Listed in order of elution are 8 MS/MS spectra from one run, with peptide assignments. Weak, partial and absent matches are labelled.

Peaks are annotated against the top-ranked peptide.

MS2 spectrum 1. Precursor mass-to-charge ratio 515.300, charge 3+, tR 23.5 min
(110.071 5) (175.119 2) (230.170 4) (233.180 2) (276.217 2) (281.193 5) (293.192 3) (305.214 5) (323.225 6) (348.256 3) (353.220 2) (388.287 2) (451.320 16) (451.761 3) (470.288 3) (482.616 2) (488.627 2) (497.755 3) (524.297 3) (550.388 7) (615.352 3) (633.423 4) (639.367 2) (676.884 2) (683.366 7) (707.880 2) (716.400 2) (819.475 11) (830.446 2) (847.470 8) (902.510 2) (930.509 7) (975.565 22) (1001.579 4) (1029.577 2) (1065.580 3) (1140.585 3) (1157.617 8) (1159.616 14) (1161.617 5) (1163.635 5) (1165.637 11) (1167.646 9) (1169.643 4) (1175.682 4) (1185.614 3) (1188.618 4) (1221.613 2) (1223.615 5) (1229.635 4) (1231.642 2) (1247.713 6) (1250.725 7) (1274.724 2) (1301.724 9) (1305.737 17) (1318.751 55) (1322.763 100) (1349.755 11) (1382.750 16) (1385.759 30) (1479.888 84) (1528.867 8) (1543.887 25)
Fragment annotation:
y1 +K(+304.21): 451.32
y2 +V: 550.39
b5: 847.47
b6 2+ +M(+15.99): 497.76
y3-CH4SO: 633.42
y7-H2O: 1065.58
b3-NH3: 615.35
b4-NH3: 716.40
b5-NH3: 830.45
b6-CH4SO: 930.51
b7-CH4SO: 1029.58
a5: 819.48
parent: 1543.89
tag ion: 305.21
ID: (+304.21)-RGNTNM(+15.99)VK(+304.21) (probable)

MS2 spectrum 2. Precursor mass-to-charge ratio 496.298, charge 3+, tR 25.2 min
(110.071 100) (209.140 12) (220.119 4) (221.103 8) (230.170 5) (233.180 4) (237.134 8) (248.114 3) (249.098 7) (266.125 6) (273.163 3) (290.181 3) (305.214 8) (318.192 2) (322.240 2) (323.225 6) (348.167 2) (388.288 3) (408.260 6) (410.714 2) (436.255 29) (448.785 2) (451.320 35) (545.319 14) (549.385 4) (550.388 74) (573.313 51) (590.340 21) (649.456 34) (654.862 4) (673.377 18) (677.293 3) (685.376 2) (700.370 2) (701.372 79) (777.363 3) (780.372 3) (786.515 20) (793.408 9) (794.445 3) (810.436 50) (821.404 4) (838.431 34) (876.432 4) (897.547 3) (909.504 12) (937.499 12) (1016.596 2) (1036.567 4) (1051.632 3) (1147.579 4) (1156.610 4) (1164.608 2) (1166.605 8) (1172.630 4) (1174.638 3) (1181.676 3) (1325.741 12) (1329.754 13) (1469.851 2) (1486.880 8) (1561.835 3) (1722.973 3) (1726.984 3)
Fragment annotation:
y1 +K(+304.21): 451.32
y2 +V: 550.39
y3 +V: 649.46
y4 +H: 786.52
y6 +HQ: 1051.63
b1 +(+304.21)-M: 436.26
b2 +H: 573.31
b3 +Q: 701.37
b4 +H: 838.43
b5 +V: 937.50
b6 +V: 1036.57
y5-NH3: 897.55
b4-NH3: 821.40
b4-H2O 2+: 410.71
a1: 408.26
a2: 545.32
a3: 673.38
a4: 810.44
a5: 909.50
parent: 1486.88
HV-CO internal: 209.14
HV internal: 237.13
HQ internal: 266.13
H immonium: 110.07
tag ion: 305.21
ID: (+304.21)-MHQHVVK(+304.21) (secure)

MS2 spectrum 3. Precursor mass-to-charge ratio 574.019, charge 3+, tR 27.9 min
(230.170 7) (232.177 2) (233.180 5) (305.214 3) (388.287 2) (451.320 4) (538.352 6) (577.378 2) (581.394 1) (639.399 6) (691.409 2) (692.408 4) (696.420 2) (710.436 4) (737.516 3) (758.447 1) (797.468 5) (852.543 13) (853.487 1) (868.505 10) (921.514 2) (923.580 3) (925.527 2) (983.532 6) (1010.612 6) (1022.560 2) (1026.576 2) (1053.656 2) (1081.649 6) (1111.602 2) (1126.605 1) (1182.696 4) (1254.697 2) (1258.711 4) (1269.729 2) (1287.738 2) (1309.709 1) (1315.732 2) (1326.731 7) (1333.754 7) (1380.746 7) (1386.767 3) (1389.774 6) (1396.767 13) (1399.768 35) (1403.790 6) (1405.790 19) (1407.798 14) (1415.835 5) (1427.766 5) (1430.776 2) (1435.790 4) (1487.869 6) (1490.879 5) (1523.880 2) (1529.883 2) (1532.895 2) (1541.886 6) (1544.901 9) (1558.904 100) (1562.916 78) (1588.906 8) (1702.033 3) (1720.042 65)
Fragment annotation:
y1 +K(+304.21): 451.32
y2 +S: 538.35
y3 +T: 639.40
y4 +A: 710.44
y5 +S: 797.47
y6 +A: 868.51
y7 +D: 983.53
b1 +(+304.21)-K(+304.21): 737.52
b2 +D: 852.54
b3 +A: 923.58
b4 +S: 1010.61
b5 +A: 1081.65
b6 +T: 1182.70
b7 +S: 1269.73
a5: 1053.66
parent: 1720.04
tag ion: 305.21
ID: (+304.21)-K(+304.21)DASATSK(+304.21) (probable)

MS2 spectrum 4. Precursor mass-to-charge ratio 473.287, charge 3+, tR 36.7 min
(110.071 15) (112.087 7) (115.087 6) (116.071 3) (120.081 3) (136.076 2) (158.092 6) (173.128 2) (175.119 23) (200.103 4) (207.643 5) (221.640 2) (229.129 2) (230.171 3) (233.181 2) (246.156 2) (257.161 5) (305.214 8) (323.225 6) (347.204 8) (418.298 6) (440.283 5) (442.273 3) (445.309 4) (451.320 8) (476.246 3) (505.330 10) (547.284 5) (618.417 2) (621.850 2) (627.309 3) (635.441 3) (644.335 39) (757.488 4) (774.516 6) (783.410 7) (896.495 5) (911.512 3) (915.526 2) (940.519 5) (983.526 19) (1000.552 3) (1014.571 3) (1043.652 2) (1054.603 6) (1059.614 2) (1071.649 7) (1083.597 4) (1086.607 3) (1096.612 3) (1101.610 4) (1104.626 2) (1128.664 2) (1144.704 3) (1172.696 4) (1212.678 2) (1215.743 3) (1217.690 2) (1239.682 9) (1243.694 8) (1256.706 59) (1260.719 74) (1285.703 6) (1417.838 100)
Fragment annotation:
y1 +R: 175.12
y2 +A: 246.16
y3 +T: 347.20
y4 +E: 476.25
y5 +A: 547.28
y6 +P: 644.34
y9 +SLR: 1000.55
b1 +(+304.21)-L: 418.30
b2 +S: 505.33
b3 +L: 618.42
b4 +R: 774.52
b7 +PAE: 1071.65
b8 +T: 1172.70
y1-NH3: 158.09
y2-NH3: 229.13
y6-NH3: 627.31
y7-NH3: 783.41
y8-NH3: 896.50
y9-NH3: 983.53
b4-NH3: 757.49
a7: 1043.65
a8: 1144.70
parent: 1417.84
R-NH3 immonium: 112.09
tag ion: 305.21
ID: (+304.21)-LSLRPAETAR (secure)

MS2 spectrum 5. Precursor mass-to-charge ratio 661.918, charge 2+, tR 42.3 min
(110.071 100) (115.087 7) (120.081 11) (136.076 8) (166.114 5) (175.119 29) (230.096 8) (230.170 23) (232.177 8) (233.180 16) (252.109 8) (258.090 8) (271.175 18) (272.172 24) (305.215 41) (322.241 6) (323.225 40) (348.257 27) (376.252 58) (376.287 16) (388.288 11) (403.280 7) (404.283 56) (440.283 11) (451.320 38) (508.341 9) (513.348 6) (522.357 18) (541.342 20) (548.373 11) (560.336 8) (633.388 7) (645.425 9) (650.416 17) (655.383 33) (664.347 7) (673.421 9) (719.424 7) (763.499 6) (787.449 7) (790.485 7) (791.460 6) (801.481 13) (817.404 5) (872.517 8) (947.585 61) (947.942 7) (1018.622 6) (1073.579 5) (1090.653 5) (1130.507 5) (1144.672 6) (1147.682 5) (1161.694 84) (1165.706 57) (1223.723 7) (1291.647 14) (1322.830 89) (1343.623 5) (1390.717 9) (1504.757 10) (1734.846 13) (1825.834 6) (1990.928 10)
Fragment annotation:
y1 +K(+304.21): 451.32
y2 +A: 522.36
y3 +Q: 650.42
y4 +L: 763.50
y6 +PS: 947.59
b1 +(+304.21)-A: 376.25
b3 +PS: 560.34
b4 +L: 673.42
b5 +Q: 801.48
b6 +A: 872.52
y3-NH3: 633.39
a1: 348.26
a4: 645.43
parent: 1322.83
tag ion: 305.22
ID: (+304.21)-APSLQAK(+304.21) (uncertain); (+304.21)-APSIQAK(+304.21) (uncertain)

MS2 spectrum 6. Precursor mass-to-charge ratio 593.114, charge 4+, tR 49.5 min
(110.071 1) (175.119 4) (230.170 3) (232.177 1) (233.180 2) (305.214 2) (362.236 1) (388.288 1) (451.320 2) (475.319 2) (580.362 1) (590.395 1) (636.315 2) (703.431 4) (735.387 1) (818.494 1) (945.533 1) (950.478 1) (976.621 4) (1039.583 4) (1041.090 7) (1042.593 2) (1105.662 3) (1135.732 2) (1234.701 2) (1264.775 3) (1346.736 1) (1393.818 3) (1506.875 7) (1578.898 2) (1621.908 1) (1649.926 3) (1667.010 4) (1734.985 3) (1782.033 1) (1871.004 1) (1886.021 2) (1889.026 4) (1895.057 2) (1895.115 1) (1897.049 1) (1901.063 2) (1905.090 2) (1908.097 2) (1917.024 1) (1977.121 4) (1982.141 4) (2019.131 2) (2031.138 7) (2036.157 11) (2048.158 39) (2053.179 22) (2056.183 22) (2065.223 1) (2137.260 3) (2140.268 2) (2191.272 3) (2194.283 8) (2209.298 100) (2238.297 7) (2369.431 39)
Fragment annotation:
y1 +R: 175.12
y6: 976.62
y7 +E: 1105.66
y8 +E: 1234.70
y9 +K(+304.21): 1667.01
y10 +D: 1782.03
y11 +L: 1895.12
b1 +(+304.21)-G: 362.24
b2 +I: 475.32
b4 +LD: 703.43
b5 +K(+304.21): 1135.73
b6 +E: 1264.78
b7 +E: 1393.82
b9 +AN: 1578.90
b10 +A: 1649.93
y2-NH3: 590.40
parent: 2369.43
tag ion: 305.21
ID: (+304.21)-GILDK(+304.21)EEANAIK(+304.21)R (probable)

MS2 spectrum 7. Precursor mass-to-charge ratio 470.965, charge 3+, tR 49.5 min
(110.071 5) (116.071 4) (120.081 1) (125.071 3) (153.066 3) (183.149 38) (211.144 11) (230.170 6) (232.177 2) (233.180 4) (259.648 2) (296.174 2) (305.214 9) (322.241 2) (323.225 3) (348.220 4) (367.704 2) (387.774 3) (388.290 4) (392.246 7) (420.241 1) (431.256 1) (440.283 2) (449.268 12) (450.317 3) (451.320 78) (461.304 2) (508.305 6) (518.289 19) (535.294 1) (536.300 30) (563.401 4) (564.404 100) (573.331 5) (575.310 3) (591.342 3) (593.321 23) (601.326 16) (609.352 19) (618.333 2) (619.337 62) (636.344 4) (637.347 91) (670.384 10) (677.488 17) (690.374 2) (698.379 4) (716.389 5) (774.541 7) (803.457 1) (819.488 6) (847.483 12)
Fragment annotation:
y1 +K(+304.21): 451.32
y2 +L: 564.40
y3 +I: 677.49
y4 +P: 774.54
y4 2+: 387.77
b1 +(+304.21)-S: 392.25
b2 +G: 449.27
b3 +S: 536.30
b4 +T: 637.35
b6 +PI: 847.48
b2-H2O: 431.26
b3-H2O: 518.29
b4-H2O: 619.34
b5-H2O: 716.39
a3: 508.31
a4: 609.35
a6: 819.49
PI-CO internal: 183.15
PI internal: 211.14
tag ion: 305.21
ID: (+304.21)-SGSTPILK(+304.21) (secure)

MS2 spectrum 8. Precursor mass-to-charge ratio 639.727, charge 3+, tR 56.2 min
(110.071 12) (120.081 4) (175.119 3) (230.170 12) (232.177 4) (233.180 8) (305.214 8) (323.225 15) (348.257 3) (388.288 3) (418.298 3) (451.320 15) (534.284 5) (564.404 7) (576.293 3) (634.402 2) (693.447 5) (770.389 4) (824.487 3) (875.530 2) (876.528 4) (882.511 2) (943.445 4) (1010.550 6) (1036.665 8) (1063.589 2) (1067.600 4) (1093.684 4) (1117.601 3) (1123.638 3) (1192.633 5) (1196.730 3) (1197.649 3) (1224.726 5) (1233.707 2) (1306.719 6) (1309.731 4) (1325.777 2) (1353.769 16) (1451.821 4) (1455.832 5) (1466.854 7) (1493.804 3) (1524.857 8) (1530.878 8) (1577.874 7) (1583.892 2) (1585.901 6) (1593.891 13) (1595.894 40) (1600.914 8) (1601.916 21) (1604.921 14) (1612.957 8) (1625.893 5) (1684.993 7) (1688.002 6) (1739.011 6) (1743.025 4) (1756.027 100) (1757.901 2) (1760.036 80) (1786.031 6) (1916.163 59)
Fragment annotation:
y1 +K(+304.21): 451.32
y2 +L: 564.40
y3 +E: 693.45
y4 +M: 824.49
y6 +EG: 1010.55
y7 +L: 1123.64
b4: 1036.67
b5 +G: 1093.68
b6 +M: 1224.73
b7 +E: 1353.77
b8 +L: 1466.85
a6: 1196.73
a7: 1325.78
tag ion: 305.21
ID: (+304.21)-GK(+304.21)LEGMELK(+304.21) (probable)

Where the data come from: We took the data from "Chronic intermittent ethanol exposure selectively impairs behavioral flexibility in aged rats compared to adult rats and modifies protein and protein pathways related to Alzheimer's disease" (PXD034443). The biological material was derived from Rattus norvegicus. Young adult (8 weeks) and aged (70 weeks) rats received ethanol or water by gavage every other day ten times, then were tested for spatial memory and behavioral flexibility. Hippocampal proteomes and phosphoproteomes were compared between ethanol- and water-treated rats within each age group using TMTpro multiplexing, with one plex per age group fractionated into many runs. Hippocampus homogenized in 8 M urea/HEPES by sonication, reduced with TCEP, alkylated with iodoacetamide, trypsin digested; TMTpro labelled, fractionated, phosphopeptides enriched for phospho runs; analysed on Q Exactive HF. The sample: material: hippocampus; time: aged (70 weeks old at start); tmt mix: ethanol gavage and water gavage rats; fraction: 10. Digestion was done with trypsin. Spectrometer: Q Exactive HF.